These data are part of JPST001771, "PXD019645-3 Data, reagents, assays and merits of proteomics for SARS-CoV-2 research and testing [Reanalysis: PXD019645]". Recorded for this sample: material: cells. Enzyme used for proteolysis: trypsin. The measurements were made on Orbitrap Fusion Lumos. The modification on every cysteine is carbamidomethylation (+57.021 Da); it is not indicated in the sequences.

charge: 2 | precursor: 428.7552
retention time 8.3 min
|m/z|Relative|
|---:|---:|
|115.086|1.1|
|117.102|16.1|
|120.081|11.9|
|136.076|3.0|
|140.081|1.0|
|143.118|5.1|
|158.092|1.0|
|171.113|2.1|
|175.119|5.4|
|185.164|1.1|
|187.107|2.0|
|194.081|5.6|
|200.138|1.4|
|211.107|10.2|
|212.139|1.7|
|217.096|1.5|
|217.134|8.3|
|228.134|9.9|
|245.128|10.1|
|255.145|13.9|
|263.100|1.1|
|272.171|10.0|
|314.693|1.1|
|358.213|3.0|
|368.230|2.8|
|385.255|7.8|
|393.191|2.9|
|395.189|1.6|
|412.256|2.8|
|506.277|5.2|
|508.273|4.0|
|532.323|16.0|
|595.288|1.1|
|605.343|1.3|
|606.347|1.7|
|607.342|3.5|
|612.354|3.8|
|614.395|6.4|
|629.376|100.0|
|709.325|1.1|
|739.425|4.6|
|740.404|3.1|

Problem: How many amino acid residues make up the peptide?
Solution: A total of 7 residues.

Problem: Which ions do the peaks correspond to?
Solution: 175.119: y1+ +R; 272.171: y2+ +P; 385.255: y3+ +L; 532.323: y4+ +F; 629.376: y5+ +P; 228.134: b2+ +VQ; 158.092: y1-NH3+; 255.145: y2-NH3+; 368.230: y3-NH3+; 612.354: y5-NH3+; 740.404: y6-NH3+; 211.107: b2-NH3+; 200.138: a2+; 217.134: internal PF-CO; 245.128: internal PF; 358.213: internal PFL; 120.081: Imm-F

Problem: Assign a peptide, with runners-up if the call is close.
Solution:
* VQPFLPR [99%]

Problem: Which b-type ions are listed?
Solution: b2.

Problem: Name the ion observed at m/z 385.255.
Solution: m/z 385.255 is due to y3+, that is, the last 3 residues (LPR), charge 1+.

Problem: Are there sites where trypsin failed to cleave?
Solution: It has none.